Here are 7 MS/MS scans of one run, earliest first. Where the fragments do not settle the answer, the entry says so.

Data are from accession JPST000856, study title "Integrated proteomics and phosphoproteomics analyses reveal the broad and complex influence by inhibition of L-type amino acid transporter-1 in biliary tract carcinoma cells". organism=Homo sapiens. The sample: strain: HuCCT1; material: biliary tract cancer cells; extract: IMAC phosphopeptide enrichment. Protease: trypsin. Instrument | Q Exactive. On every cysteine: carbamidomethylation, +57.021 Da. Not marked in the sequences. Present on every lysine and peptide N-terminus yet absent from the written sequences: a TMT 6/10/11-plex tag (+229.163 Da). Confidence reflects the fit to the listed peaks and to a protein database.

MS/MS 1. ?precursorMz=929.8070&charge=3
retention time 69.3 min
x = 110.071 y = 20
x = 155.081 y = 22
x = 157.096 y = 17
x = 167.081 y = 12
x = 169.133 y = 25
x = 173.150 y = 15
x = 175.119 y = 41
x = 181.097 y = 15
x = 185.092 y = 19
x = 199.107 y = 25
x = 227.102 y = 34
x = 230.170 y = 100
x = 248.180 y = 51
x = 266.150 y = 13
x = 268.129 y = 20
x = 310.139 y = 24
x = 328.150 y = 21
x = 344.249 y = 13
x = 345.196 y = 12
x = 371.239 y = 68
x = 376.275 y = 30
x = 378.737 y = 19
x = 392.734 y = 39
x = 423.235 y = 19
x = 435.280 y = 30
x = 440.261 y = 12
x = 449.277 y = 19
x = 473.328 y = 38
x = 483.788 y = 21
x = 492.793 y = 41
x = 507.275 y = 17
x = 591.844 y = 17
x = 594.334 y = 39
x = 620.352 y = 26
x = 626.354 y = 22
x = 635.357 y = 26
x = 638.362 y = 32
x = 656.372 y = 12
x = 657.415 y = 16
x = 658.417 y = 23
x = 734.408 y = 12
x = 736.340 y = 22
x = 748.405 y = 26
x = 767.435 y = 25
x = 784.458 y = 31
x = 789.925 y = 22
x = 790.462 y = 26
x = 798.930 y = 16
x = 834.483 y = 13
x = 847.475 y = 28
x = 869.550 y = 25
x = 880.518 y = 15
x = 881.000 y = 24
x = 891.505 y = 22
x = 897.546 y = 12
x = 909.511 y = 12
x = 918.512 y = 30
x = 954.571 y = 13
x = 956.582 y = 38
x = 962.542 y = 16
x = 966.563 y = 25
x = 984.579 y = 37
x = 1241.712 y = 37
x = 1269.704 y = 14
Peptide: RGNLNLSPTSPETMAGPVPTS(+79.97)PVR
Chance of being right: 0.98
Monoisotopic mass: 2786.3989 Da | Precursor error: +0.1 ppm
Ion assignments:
- tag ion, 230.170
- y3, 371.239
- y1, 175.119
- b7^2+, 492.793
- b5^2+, 392.734
- a7, 956.582
- a10, 1241.712
- b7, 984.579
- y6-H3PO4, 638.362
- b5, 784.458
- b12^2+, 748.405
- b10^2+, 635.357
- b5-NH3, 767.435
- b7-H2O, 966.563
- a6, 869.550
- internal-PET-H2O, 310.139
- y9-H3PO4, 891.505
- y6, 736.340
- b13-H2O^2+, 789.925
- b10-H2O^2+, 626.354
- b7-H2O^2+, 483.788
- internal-PET, 328.150
- b6^2+, 449.277
- b9^2+, 591.844
- b13^2+, 798.930
- y10-H3PO4, 962.542
- b6-NH3, 880.518
- b10, 1269.704
- y8-H3PO4, 834.483
- y4-H3PO4, 440.261
- b6, 897.546

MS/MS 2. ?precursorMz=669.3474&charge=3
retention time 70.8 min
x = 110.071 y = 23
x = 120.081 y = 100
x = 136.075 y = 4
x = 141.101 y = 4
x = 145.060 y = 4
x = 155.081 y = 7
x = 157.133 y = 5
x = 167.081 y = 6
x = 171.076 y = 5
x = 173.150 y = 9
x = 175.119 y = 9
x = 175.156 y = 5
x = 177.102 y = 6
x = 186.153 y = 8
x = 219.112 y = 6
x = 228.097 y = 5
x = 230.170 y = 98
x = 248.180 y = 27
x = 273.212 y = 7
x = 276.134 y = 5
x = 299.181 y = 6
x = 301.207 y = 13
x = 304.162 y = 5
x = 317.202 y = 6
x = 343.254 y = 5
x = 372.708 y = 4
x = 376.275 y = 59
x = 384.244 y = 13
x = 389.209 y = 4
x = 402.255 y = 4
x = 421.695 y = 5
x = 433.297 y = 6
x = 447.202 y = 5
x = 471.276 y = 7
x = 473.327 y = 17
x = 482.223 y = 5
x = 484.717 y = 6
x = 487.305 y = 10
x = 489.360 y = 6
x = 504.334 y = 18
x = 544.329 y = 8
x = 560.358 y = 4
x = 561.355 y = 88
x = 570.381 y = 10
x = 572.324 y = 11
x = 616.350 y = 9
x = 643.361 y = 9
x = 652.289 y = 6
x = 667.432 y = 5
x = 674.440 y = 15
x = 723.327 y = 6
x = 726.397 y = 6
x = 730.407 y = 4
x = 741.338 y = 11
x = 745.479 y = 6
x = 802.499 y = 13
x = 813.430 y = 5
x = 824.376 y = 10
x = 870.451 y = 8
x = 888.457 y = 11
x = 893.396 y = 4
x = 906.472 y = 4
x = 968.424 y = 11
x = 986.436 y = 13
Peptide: ATS(+79.97)TATSGFAGAIGQK
Chance of being right: 0.50
Competing matches: AT(+79.97)STATSGFAGAIGQK (0.45)
Localization is not certain.
Ion assignments, assuming the first:
- F immonium, 120.081
- tag ion, 230.170
- y3, 561.355
- y1, 376.275
- y2, 504.334
- y4, 674.440
- y6, 802.499
- b2-H2O, 384.244
- b1, 301.207
- b8, 986.436
- b4-H3PO4, 572.324
- b8-H3PO4, 888.457
- b5, 741.338
- b8-H2O, 968.424
- y2-NH3, 487.305
- b6-H2O, 824.376
- b5-H3PO4, 643.361
- y3-NH3, 544.329
- b3-H3PO4, 471.276
- a1, 273.212
- y5, 745.479
- internal-FA, 219.112
- b5-H2O, 723.327
- b4-H2O, 652.289
- internal-GFA, 276.134
- internal-SG, 145.060
- b2, 402.255

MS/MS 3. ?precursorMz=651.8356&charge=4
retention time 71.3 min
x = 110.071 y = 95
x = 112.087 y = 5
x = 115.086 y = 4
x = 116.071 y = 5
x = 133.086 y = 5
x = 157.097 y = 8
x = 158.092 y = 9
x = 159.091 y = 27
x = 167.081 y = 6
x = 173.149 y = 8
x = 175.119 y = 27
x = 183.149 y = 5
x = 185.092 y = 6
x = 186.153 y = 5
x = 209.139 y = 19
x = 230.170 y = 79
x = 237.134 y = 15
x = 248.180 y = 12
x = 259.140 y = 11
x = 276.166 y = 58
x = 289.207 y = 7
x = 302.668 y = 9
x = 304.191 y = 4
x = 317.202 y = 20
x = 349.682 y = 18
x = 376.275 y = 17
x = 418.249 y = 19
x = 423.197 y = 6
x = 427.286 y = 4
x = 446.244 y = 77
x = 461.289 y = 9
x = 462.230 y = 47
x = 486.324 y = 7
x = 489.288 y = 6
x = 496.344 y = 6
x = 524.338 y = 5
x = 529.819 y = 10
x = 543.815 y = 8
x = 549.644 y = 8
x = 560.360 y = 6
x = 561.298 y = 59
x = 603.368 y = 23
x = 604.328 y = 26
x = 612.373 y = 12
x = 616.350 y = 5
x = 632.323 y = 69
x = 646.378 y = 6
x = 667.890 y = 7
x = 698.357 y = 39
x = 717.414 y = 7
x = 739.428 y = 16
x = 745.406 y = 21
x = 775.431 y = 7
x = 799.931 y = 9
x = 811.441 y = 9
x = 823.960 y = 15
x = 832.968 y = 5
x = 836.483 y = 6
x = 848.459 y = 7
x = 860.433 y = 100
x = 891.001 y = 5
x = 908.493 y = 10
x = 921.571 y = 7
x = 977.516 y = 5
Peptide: SEWLDPSQKS(+79.97)PLHVGETR
Chance of being right: 0.95
Monoisotopic mass: 2603.3151 Da | Precursor error: -0.7 ppm | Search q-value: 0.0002
Ion assignments:
- b5, 860.433
- H immonium, 110.071
- tag ion, 230.170
- b2, 446.244
- b3, 632.323
- y5, 561.298
- y2, 276.166
- y4, 462.230
- y6, 698.357
- y1, 175.119
- W immonium, 159.091
- a3, 604.328
- b4, 745.406
- b1, 317.202
- internal-HV-CO, 209.139
- a2, 418.249
- y6^2+, 349.682
- internal-HV, 237.134
- y13-H3PO4^2+, 823.960
- y2-NH3, 259.140
- y8, 908.493
- y7, 811.441
- y1-NH3, 158.092
- b10-H3PO4^2+, 799.931
- internal-VG, 157.097
- y12-H3PO4^2+, 775.431
- b11-H3PO4^2+, 848.459
- a4, 717.414
- y10-H3PO4^2+, 667.890
- internal-QK, 486.324
- a1, 289.207
- internal-PS, 185.092
- internal-PS-H2O, 167.081
- internal-HVGE, 423.197
- y9-H3PO4, 977.516
- R-NH3 immonium, 112.087

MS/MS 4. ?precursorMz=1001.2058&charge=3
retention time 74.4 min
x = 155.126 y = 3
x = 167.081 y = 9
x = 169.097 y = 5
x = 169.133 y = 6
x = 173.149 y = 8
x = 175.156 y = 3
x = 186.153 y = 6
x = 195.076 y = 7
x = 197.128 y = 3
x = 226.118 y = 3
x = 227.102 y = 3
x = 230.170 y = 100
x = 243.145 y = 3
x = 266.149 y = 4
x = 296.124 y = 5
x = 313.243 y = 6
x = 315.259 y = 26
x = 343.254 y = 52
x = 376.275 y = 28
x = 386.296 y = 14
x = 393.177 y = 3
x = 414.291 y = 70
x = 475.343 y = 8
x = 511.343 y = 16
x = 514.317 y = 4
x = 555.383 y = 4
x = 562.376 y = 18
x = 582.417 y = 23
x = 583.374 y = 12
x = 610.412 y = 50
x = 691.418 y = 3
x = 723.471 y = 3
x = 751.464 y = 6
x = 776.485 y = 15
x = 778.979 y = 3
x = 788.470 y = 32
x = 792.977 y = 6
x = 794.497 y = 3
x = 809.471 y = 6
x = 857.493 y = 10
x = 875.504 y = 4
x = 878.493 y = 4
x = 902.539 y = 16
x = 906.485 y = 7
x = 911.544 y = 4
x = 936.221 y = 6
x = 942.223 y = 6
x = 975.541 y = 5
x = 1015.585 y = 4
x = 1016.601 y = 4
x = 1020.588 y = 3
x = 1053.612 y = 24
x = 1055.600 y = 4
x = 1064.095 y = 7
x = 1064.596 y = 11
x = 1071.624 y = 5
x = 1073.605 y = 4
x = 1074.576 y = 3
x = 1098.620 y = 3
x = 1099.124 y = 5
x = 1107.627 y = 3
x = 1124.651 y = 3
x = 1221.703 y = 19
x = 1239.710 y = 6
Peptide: LAPVPS(+79.97)PEPQKPAPVS(+79.97)PESVK
Chance of being right: 0.99
Monoisotopic mass: 3000.5947 Da | Precursor error: +0.3 ppm | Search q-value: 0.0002
Ion assignments:
- tag ion, 230.170
- b2, 414.291
- b1, 343.254
- b4, 610.412
- y5, 788.470
- y1, 376.275
- a1, 315.259
- y8-H3PO4, 1053.612
- a4, 582.417
- y10-H3PO4, 1221.703
- y3, 562.376
- y13-H3PO4^2+, 902.539
- b3, 511.343
- b6-H3PO4, 776.485
- a2, 386.296
- internal-PQK, 583.374
- y6-H3PO4, 857.493
- y2, 475.343
- internal-PV-CO, 169.133
- internal-PEPQK, 809.471
- internal-PQKPA, 751.464
- b11-H3PO4^2+, 792.977
- internal-AP, 169.097
- y15-H3PO4^2+, 1015.585
- internal-PAP, 266.149
- internal-PV, 197.128
- internal-PQ, 226.118
- y4, 691.418
- y9-H3PO4, 1124.651
- internal-PE, 227.102

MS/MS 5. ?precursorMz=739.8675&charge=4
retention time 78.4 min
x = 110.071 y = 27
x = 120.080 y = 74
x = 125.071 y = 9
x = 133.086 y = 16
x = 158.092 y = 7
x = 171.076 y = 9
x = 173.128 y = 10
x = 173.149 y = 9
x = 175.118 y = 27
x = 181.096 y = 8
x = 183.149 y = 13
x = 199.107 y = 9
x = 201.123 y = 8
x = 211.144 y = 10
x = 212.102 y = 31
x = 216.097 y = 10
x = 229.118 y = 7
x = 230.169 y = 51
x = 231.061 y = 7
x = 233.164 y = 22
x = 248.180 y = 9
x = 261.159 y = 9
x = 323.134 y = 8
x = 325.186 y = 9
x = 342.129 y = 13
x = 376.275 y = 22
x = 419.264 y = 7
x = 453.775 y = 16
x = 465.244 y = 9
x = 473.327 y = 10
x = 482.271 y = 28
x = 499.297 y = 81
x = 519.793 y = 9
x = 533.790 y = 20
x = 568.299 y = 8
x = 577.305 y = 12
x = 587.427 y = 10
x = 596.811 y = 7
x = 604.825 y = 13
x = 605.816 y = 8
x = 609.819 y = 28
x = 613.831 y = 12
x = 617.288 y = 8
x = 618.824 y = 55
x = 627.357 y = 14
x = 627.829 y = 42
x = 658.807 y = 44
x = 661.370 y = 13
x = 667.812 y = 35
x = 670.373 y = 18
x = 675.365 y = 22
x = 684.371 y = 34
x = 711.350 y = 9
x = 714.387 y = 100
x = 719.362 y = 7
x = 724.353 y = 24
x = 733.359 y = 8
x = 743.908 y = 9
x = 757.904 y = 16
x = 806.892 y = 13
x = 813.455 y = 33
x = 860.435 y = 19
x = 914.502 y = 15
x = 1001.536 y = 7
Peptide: KYSS(+79.97)CSTIFLDDSTVSQPNLR
Chance of being right: 0.80
Competing matches: KYS(+79.97)SCSTIFLDDSTVSQPNLR (0.15)
Localization is not certain.
Ion assignments, assuming the first:
- y6, 714.387
- y4, 499.297
- F immonium, 120.080
- tag ion, 230.169
- b7-H3PO4^2+, 627.829
- b7-H2O^2+, 667.812
- b8-H3PO4^2+, 684.371
- y7, 813.455
- internal-PN, 212.102
- y4-NH3, 482.271
- y1, 175.118
- b8-H2O^2+, 724.353
- internal-IF-CO, 233.164
- b5-H3PO4^2+, 533.790
- b4-H3PO4^2+, 453.775
- b9-H3PO4^2+, 757.904
- y8, 914.502
- y5, 627.357
- b9^2+, 806.892
- b6-H3PO4^2+, 577.305
- internal-TV-CO, 173.128
- b1, 587.427
- internal-SQ, 216.097
- internal-IF, 261.159
- internal-PNL, 325.186
- b8^2+, 733.359
- b6-H2O^2+, 617.288
- internal-TV, 201.123
- y9, 1001.536
- b3^2+, 419.264
- y1-NH3, 158.092
- internal-DD, 231.061
- internal-LD, 229.118

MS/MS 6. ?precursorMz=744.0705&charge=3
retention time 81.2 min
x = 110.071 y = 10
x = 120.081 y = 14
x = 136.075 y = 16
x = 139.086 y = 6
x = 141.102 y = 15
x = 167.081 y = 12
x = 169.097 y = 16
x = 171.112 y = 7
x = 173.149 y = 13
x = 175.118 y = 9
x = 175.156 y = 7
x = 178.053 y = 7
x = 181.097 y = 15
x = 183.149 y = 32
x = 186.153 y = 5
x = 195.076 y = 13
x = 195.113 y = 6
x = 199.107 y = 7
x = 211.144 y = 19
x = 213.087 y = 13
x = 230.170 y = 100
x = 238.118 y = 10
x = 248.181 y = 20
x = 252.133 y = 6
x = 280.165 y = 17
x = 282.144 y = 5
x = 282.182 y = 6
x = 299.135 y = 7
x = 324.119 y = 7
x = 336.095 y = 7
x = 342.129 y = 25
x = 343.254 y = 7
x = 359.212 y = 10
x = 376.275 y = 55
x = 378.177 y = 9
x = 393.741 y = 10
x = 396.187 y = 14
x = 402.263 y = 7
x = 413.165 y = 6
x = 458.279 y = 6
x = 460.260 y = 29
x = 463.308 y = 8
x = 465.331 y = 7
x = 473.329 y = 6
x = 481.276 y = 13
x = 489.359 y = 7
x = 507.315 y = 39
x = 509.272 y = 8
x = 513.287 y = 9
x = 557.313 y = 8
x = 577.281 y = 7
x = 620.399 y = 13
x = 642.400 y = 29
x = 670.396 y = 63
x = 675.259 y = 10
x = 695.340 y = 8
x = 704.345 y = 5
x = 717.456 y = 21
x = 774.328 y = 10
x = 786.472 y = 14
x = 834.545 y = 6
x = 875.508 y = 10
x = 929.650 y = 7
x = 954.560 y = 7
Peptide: ETPLPPSNLPAS(+79.97)PLMK
Chance of being right: 0.98
Monoisotopic mass: 2229.1886 Da | Precursor error: +0.5 ppm | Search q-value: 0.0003
Ion assignments:
- tag ion, 230.170
- b4, 670.396
- y1, 376.275
- y2, 507.315
- b2, 460.260
- a4, 642.400
- y4, 717.456
- y5-H3PO4, 786.472
- internal-PPSN, 396.187
- y3, 620.399
- y5-H3PO4^2+, 393.741
- b1, 359.212
- internal-PPSNL, 509.272
- b3, 557.313
- internal-PSN, 299.135
- internal-PAS(+79.97), 336.095
- y7-H3PO4, 954.560
- internal-LPA, 282.182
- internal-PPS, 282.144

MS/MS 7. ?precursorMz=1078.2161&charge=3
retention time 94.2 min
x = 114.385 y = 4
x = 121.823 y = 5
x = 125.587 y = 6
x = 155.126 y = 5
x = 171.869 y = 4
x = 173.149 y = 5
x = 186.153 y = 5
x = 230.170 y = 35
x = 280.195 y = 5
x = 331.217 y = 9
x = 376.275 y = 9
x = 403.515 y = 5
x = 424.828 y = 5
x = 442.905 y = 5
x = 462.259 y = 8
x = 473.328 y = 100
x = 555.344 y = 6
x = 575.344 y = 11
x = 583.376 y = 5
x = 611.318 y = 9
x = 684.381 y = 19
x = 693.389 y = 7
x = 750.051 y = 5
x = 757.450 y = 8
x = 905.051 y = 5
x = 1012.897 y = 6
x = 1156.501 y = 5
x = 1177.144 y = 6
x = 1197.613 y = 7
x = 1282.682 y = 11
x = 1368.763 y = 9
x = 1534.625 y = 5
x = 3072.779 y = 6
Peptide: TMIIS(+79.97)PERLDPFADGGKT(+79.97)PDPK
Chance of being right: 0.90
Monoisotopic mass: 3231.6261 Da | Precursor error: +0.1 ppm | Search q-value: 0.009
Ion assignments:
- y2, 473.328
- tag ion, 230.170
- b10-H3PO4^2+, 684.381
- b3, 575.344
- y1, 376.275
- b1, 331.217
- internal-PERLD, 611.318
- b5-H3PO4, 757.450
- b2, 462.259